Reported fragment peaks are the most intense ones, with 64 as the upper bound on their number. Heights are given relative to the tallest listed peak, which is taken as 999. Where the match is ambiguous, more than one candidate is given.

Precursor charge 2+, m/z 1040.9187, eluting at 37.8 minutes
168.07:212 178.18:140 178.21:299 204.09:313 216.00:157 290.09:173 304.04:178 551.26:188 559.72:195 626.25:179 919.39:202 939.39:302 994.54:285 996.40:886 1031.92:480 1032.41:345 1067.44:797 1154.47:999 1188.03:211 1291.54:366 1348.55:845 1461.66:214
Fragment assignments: 551.26 -> y5 | 939.39 -> y8 +PC[Carbamidomethyl]M | 996.40 -> y9 +G | 1067.44 -> y10 +A | 1154.47 -> y11 +S | 1291.54 -> y12 +H | 1348.55 -> y13 +G | 1461.66 -> y14 +L | 1031.92 -> p-H2O²⁺ | 1032.41 -> p-NH3²⁺
ID: EDSC[Carbamidomethyl]QLGHSAGPC[Carbamidomethyl]MGMTSR (prob. 90%)
Formula: C79H129N27O31S4
Calculated mass: 2079.8231 Da
Mass error: -0.1 ppm
Residues whose order the peaks leave open: E1-Q5, P12-M14, G15-R19

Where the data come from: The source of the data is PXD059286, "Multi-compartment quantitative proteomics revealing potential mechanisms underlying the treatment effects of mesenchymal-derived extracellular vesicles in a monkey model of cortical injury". The sample was prepared from Macaca mulatta. Recorded for this sample: material: depleted plasma; health: cortical injury of primary motor cortex; time: 14 days after injury (before second infusion). Protease: trypsin. Instrument: Orbitrap Fusion Lumos; fragmentation: HCD.